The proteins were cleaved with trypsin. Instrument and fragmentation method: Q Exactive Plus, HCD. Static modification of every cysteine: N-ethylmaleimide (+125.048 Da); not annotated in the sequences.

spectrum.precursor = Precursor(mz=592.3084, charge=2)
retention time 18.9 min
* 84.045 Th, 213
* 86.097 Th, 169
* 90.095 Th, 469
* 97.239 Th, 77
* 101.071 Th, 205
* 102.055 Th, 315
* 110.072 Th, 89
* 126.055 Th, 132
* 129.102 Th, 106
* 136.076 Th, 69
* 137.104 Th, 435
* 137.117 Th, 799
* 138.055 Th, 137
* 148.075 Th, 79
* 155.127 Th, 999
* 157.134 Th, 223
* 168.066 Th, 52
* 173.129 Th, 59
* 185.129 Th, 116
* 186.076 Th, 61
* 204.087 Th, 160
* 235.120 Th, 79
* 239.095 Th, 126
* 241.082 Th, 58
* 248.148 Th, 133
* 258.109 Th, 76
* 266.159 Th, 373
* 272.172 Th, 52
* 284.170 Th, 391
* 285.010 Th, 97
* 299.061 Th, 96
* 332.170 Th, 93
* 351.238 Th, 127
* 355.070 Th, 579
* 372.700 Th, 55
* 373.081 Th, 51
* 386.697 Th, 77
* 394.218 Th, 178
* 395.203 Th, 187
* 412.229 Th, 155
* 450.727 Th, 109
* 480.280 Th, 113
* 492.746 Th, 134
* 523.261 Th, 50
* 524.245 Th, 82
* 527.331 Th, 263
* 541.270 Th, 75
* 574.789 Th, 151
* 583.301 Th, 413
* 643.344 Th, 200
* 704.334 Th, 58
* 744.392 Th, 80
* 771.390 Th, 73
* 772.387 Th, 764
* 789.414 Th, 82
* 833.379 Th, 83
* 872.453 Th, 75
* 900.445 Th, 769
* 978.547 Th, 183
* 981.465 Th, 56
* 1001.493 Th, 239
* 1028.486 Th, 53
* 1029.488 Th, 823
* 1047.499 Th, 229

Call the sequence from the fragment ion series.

The precursor appears at m/z 592.3084 with charge 2+; its neutral mass is 1182.602 Da.

y series, C-terminal residue first, counted from water plus a proton (19.018):
y1 155.127: +136.109 = K(+8.01)
y2 284.170: +129.043 = E
y3 412.229: +128.059 = Q
y4 541.270: +129.041 = E
y5 704.334: +163.064 = Y
y6 833.379: +129.045 = E
Delta mass, final y ion to intact peptide (MH+): 350.23 = an open gap

b-ion series, N-terminus onward, starting at 1.007 (a proton):
b2 185.129: +184.122 = a gap (could be A + L/I, in either order)
b3 351.238: +166.109 = R(+10.01)
b4 480.280: +129.042 = E
b5 643.344: +163.064 = Y
b6 772.387: +129.043 = E
b7 900.445: +128.058 = Q
b8 1029.488: +129.043 = E
Interval from the last b ion to the full peptide (MH+ less H2O): 136.11 = K(+8.01)

From these steps alone: (184.122 Da)R[+10.0083]EYEQEK[+8.0142].

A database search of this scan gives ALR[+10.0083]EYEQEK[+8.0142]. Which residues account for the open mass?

The gap of 184.122 is AL, calculated 184.121.
Calculated mass 1182.600 Da; observed 1182.602 Da.

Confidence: secure, 99%
Explained peaks:
| m/z | ion |
|---|---|
| 155.127 | y1 |
| 284.170 | y2 |
| 412.229 | y3 |
| 541.270 | y4 |
| 704.334 | y5 |
| 833.379 | y6 |
| 185.129 | b2 |
| 351.238 | b3 |
| 480.280 | b4 |
| 643.344 | b5 |
| 772.387 | b6 |
| 386.697 | b6++ |
| 900.445 | b7 |
| 450.727 | b7++ |
| 1029.488 | b8 |
| 137.117 | y1-H2O |
| 266.159 | y2-H2O |
| 394.218 | y3-H2O |
| 395.203 | y3-NH3 |
| 523.261 | y4-H2O |
| 524.245 | y4-NH3 |
| 157.134 | a2 |
| 744.392 | a6 |
| 872.453 | a7 |
| 1001.493 | a8 |
| 583.301 | precursor-H2O++ |
| 258.109 | internal-EQ |
| 84.045 | imm(E-H2O) |
| 86.097 | imm(L/I) |
| 101.071 | imm(Q) |
| 102.055 | imm(E) |
| 136.076 | imm(Y) |